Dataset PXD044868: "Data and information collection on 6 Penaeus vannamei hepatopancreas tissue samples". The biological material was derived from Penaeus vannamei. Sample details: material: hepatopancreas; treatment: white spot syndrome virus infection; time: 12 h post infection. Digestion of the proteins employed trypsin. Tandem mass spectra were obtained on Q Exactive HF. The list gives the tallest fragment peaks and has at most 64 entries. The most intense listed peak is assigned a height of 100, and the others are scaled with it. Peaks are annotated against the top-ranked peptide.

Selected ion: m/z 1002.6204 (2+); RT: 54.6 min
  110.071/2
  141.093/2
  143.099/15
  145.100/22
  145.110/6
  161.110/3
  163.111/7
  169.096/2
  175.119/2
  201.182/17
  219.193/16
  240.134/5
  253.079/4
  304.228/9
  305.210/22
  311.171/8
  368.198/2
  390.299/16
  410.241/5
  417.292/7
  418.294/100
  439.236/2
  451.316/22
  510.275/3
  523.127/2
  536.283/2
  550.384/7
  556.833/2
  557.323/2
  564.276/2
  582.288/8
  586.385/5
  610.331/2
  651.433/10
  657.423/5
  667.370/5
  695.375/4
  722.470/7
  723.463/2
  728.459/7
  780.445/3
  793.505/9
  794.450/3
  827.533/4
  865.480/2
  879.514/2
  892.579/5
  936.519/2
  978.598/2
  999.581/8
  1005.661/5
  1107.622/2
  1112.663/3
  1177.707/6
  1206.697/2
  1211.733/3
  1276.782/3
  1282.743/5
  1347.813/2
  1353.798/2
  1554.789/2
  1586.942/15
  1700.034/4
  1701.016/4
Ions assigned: 169.096 internal PA, 240.134 internal PAA, 305.210 cleaved tag, 311.171 internal PAAA, 390.299 a1, 410.241 internal PAAAV, 418.294 b1, 451.316 y1, 550.384 y2, 586.385 b3, 651.433 y3, 657.423 b4, 722.470 y4, 728.459 b5, 793.505 y5, 827.533 b6, 892.579 y6, 999.581 b8, 1005.661 y7, 1112.663 b9, 1177.707 y9, 1211.733 b10, 1276.782 y10, 1347.813 y11, 1353.798 b12, 1586.942 y14
Best match: (itraq8)-LPAAAVGDIVAATVK(itraq8) (confidence 99%)
PTMs: an iTRAQ 8-plex tag on the N-terminus and an iTRAQ 8-plex tag on K15
Molecular formula: C77[13C]14H158N22[15N]2O25
Calculated mass: 2003.2240 Da
Mass error: +1.1 ppm
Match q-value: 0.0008
Species: Penaeus vannamei